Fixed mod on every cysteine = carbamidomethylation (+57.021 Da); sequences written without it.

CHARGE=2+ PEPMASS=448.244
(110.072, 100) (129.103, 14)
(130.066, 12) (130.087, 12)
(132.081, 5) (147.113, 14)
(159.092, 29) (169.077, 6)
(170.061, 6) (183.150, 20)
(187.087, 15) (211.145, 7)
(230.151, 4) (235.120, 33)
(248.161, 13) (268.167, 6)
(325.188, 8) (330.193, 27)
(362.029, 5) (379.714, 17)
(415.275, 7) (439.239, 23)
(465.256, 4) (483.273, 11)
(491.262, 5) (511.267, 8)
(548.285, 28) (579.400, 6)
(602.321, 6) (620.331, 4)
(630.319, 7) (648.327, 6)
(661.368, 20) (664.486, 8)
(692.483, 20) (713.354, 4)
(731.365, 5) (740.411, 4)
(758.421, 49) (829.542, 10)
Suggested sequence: HPLGGWTK
Confidence in the match: 0.99
PTMs: none | Molecular formula: C42H62N12O10 | Explained intensity: 79% | Bond coverage: 6 of 7 | Observed mass: 894.473 Da | Stretches of unproven order: G5-W6
Annotation: immonium H = 110.07, y1-H2O = 129.10, y1-NH3 = 130.09, y1 = 147.11, immonium W = 159.09, PL-CO internal = 183.15, PL internal = 211.15, y2-H2O = 230.15, b2 = 235.12, y2 = 248.16, PLG internal = 268.17, PLGG internal = 325.19, b3-H2O = 330.19, y7++ = 379.71, precursor-H2O++ = 439.24, y4 = 491.26, PLGGW internal = 511.27, y5 = 548.29, a6 = 620.33, b6-H2O = 630.32, b6 = 648.33, y6 = 661.37, b7-H2O = 731.37, y7-H2O = 740.41, y7 = 758.42

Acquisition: Species: Homo sapiens. The method of fragmentation was HCD.